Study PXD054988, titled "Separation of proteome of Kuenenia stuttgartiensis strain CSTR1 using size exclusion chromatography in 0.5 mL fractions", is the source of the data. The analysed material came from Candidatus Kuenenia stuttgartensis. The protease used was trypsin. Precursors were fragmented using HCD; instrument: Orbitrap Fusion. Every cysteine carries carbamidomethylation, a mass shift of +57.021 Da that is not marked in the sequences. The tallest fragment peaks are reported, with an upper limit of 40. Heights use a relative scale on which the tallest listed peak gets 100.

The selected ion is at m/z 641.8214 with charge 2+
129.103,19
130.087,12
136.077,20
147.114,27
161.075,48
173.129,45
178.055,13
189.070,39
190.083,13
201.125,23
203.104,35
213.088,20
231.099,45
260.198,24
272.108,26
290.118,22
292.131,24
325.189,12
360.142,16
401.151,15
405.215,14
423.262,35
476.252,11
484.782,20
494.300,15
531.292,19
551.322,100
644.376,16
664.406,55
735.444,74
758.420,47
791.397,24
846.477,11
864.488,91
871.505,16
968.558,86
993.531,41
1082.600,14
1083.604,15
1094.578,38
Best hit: GMTEEAIGAYIK
ID confidence: firm
Chemical formula: C56H91N13O19S | Intensity explained: 70% | Bond coverage: 10 of 11 | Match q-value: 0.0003 | Neutral mass: 1281.628 Da | Stretches of unproven order: G1-M2
Assigned peaks:
129.103: y1-H2O
130.087: y1-NH3
136.077: Imm-Y
147.114: y1
161.075: a2
189.070: b2
203.104: TE-CO internal
213.088: TE-H2O internal
231.099: TE internal
260.198: y2
272.108: b3-H2O
290.118: b3
292.131: GAY internal
360.142: TEE internal
401.151: b4-H2O
405.215: IGAY internal
423.262: y3
494.300: y4
551.322: y5
664.406: y6
735.444: y7
846.477: y8-H2O
864.488: y8
993.531: y9
1094.578: y10